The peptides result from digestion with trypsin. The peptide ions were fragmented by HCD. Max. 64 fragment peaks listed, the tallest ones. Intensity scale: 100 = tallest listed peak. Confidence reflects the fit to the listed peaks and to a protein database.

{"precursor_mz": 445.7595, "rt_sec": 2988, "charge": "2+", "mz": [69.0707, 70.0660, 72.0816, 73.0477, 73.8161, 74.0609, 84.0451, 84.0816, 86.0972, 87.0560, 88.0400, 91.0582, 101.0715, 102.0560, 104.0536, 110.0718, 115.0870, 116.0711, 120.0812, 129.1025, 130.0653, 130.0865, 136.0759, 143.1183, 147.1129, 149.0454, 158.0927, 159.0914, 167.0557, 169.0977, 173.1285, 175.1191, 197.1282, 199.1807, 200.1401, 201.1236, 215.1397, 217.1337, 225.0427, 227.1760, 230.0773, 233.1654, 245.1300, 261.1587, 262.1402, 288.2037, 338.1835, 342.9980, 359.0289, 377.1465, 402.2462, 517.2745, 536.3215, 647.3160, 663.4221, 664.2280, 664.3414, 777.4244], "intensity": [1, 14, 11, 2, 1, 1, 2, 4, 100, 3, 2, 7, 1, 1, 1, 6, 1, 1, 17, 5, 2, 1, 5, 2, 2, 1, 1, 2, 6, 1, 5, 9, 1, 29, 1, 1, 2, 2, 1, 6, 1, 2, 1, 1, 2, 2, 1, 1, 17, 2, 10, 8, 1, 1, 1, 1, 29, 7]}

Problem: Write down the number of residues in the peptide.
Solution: 7 residues.

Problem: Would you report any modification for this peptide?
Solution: None.

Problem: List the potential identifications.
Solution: LLFDNLR, probability 0.99

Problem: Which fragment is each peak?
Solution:
y1: 175.12
y2: 288.20
y3: 402.25
y4: 517.27
y5: 664.34
y6: 777.42
b2: 227.18
y1-NH3: 158.09
y5-NH3: 647.32
a2: 199.18
int. DN: 230.08
int. LF-CO: 233.17
int. LF: 261.16
int. FDN: 377.15
imm. L/I: 86.10
imm. N: 87.06
imm. D: 88.04
imm. F: 120.08

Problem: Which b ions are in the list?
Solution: b2.

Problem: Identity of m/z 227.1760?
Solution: That's b2 at m/z 227.1760, in other words the first 2 residues (LL), charge 1+.

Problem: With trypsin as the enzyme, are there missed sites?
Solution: There are none.

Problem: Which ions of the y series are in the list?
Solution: y1, y2, y3, y4, y5 and y6.